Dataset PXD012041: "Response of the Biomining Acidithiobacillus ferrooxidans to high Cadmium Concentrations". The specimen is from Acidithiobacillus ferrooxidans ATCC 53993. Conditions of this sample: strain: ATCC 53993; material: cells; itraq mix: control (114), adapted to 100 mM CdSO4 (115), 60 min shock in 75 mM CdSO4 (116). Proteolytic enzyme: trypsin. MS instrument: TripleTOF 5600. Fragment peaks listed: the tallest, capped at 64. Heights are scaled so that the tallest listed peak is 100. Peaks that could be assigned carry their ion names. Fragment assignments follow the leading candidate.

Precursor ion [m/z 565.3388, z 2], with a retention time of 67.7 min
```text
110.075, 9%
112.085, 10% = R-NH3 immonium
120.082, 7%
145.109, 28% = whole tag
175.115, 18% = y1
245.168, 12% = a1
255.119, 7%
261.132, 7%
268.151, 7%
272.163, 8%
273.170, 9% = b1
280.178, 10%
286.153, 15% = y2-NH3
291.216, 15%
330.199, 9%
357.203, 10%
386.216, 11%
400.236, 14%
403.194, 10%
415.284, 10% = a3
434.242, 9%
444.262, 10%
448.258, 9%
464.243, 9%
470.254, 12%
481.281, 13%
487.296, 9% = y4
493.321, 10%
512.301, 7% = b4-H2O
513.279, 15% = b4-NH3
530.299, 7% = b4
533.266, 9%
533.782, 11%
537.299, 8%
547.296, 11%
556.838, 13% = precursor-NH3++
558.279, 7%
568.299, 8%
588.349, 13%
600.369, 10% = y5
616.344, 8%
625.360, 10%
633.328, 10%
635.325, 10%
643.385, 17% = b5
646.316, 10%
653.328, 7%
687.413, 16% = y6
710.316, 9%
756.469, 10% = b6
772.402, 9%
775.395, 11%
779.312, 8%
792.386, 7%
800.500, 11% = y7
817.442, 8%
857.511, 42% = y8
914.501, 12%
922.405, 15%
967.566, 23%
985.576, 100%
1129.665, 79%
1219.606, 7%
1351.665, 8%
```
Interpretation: [iTRAQ4plex]-QGISLLAQR
Estimated confidence: near certain, 99%
Could also be: n/a
Chemical formula: C46[13C]3H88N15[15N]O14
Calculated mass: 1128.6737 Da
Precursor error: -9.4 ppm
Bonds covered: 7 of 8
Observed mass: 1128.663 Da